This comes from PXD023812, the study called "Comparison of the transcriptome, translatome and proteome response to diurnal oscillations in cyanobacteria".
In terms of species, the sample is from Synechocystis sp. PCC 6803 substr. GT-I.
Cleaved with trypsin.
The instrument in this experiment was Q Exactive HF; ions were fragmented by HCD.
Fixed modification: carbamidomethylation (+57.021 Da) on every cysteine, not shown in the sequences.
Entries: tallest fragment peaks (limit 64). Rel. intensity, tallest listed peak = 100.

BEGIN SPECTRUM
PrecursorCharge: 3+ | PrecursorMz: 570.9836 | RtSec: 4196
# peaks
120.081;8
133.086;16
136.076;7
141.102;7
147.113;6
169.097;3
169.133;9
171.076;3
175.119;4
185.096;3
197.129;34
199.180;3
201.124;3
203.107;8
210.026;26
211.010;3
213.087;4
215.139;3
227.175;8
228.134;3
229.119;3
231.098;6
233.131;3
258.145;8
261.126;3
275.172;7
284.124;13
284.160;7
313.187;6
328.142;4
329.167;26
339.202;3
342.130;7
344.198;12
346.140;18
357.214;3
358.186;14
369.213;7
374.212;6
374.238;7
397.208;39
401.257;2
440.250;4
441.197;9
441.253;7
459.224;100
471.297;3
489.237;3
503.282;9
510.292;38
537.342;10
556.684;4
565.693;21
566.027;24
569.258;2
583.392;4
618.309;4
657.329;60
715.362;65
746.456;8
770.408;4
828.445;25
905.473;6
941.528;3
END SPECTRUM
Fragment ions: 147.113 y1, 275.172 y2, 374.238 y3, 503.282 y4, 618.309 y5, 715.362 y6, 358.186 y6²⁺, 828.445 y7, 941.528 y8, 169.097 b2, 284.124 b3, 397.208 b4, 510.292 b5, 657.329 b6, 770.408 b7, 258.145 y2-NH3, 357.214 y3-NH3, 141.102 a2, 369.213 a4, 199.180 internal LI-CO, 201.124 internal DL-CO, 213.087 internal PD, 227.175 internal LI, 228.134 internal VQ, 229.119 internal DL, 233.131 internal IM[Oxidation]-CO, 261.126 internal IM[Oxidation], 342.130 internal PDE, 374.212 internal LIM[Oxidation], 441.197 internal PDEV, 489.237 internal DLIM[Oxidation], 569.258 internal PDEVQ
Ranking: {"[Delta:H(2)C(2)]-AADLIM[Oxidation]ILLPDEVQK": "90%"}
Modifications: an acetaldehyde adduct on the N-terminus and oxidation on M6; Monoisotopic mass: 1709.9274 Da; Mass error: +0.9 ppm; Matched intensity: 49%; Taxon: Synechocystis sp.; Residues the ladder does not order: A1-A2